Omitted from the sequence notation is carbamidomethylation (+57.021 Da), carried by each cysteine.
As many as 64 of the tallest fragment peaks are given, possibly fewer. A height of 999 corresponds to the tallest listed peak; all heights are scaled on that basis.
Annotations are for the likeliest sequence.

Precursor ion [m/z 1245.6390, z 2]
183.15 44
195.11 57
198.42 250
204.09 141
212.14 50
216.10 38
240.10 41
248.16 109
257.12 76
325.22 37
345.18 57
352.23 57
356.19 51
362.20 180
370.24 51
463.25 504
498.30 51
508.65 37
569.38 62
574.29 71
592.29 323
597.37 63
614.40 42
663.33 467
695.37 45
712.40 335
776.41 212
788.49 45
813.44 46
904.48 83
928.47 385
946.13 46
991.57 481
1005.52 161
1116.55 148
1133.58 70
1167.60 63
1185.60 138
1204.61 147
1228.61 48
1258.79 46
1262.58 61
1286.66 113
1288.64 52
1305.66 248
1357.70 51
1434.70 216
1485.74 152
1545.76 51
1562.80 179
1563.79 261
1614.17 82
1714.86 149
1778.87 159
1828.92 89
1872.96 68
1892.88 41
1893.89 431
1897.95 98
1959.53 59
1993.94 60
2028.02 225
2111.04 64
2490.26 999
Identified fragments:
248.16,y2+ +TK
362.20,y3+ +N
463.25,y4+ +T
592.29,y5+ +E
663.33,y6+ +A
776.41,y7+ +L
904.48,y8+ +Q
1005.52,y9+ +T
1133.58,y10+ +Q
1204.61,y11+ +A
1305.66,y12+ +T
1434.70,y13+ +E
1562.80,y14+ +K
1778.87,y16+ +TD
1893.89,y17+ +D
370.24,b3+ +KIQ
498.30,b4+ +Q
597.37,b5+ +V
712.40,b6+ +D
813.44,b7+ +T
928.47,b8+ +D
1185.60,b10+ +KE
1286.66,b11+ +T
1357.70,b12+ +A
1485.74,b13+ +Q
1714.86,b15+ +TQ
2028.02,b18+ +LAE
345.18,y3-NH3+
574.29,y5-H2O+
1116.55,y10-NH3+
1288.64,y12-NH3+
1545.76,y14-NH3+
352.23,b3-H2O+
695.37,b6-NH3+
1167.60,b10-H2O+
2111.04,b19-H2O+
569.38,a5+
2490.26,parent+
216.10,int. TN
257.12,int. QQ
356.19,int. QQV
1563.79,y14+ M+1
Assignment: KIQQVDTDKETAQTQLAETNTK (very strong)
Modified residues: none
Chemical formula: C103H176N30O41
Theoretical neutral mass: 2489.2609 Da
Mass error: +1.0 ppm
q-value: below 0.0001
Precursor neutral mass: 2489.263 Da
Residues whose order the peaks leave open: K1-Q3, T21-K22

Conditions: organism=Schistosoma mansoni. Conditions of this sample: material: esophageal fragment; time: adult, 45 days after mouse infection. Cleaved with trypsin.